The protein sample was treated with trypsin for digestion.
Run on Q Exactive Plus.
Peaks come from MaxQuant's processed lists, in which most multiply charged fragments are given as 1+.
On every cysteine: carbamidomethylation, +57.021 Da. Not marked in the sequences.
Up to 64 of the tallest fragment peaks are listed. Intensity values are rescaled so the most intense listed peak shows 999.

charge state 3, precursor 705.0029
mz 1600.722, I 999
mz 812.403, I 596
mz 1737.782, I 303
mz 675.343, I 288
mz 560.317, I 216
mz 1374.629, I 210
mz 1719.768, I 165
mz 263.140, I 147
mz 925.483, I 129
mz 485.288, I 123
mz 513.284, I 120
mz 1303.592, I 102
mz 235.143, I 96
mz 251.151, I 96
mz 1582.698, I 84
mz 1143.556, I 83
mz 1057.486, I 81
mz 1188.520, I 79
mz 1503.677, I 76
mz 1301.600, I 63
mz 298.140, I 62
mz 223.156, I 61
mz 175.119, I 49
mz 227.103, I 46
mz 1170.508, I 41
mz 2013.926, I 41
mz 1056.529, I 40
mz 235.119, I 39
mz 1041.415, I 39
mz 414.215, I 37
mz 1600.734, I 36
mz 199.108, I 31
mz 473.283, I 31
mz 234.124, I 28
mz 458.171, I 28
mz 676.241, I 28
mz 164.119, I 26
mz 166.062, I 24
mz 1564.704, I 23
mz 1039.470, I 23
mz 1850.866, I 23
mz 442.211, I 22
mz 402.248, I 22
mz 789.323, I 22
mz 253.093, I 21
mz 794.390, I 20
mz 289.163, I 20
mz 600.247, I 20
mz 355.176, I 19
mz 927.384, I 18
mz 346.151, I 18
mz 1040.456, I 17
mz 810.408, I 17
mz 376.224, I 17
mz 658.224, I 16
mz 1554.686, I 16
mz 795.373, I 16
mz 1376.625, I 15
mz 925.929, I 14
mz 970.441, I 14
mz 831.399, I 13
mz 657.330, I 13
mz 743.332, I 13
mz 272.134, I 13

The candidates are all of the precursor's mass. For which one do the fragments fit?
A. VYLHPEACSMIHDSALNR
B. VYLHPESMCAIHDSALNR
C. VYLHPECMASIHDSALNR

VYLHPEACSMIHDSALNR, labeled A.

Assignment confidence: firm
Assigned peaks: y1+ = 175.119 | int PE-CO = 199.108 | int LH-CO = 223.156 | int PE = 227.103 | int HP = 235.119 | a2+ = 235.143 | int LH = 251.151 | int HD = 253.093 | b2+ = 263.140 | y2-NH3+ = 272.134 | y2+ = 289.163 | int PEA = 298.140 | b3+ = 376.224 | y3+ = 402.248 | int YLH = 414.215 | int PEAC = 458.171 | y4+ = 473.283 | a4+ = 485.288 | b4+ = 513.284 | y5+ = 560.317 | y6-H2O+ = 657.330 | y6+ = 675.343 | int PEACSM = 676.241 | y13-H2O++ = 743.332 | y7-H2O+ = 794.390 | y7-NH3+ = 795.373 | y7+ = 812.403 | y8+ = 925.483 | y16++ = 925.929 | b8+ = 970.441 | b9-H2O+ = 1039.470 | y9+ = 1056.529 | b9+ = 1057.486 | y10+ = 1143.556 | b10-H2O+ = 1170.508 | b10+ = 1188.520 | b11+ = 1301.600 | y11+ = 1303.592 | y12+ = 1374.629 | y13+ = 1503.677 | y14+ = 1600.722 | y15-H2O+ = 1719.768 | y15+ = 1737.782 | y16+ = 1850.866 | y17+ = 2013.926